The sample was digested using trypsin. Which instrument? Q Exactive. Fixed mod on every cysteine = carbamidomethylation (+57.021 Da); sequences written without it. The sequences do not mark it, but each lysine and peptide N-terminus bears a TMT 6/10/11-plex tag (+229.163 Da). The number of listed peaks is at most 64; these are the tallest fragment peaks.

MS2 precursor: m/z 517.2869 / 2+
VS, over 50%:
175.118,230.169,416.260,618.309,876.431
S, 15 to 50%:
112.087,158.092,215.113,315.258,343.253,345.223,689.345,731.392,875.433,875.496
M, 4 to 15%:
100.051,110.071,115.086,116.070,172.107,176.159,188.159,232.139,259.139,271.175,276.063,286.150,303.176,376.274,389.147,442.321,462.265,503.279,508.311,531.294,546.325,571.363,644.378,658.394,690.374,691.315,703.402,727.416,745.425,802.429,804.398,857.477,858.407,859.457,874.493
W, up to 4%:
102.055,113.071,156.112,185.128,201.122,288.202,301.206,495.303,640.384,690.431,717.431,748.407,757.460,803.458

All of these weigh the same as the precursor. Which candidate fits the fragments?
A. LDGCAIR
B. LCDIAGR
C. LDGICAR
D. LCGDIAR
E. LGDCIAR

Choice B (LCDIAGR). Match counts for b and y ions: 5 for A, 11 for B, 4 for C, 6 for D and 4 for E.

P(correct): 99%
Annotation:
R-NH3 immonium 112.09
y1-NH3 158.09
y1 175.12
int(IA) 185.13
y2-NH3 215.11
tag ion 230.17
y2 232.14
int(CD) 276.06
y3-NH3 286.15
y3 303.18
a1 315.26
b1 343.25
int(CDI) 389.15
y4 416.26
b2 503.28
b3 618.31
y6 691.32
a4 703.40
b4 731.39
b5 802.43
b6 859.46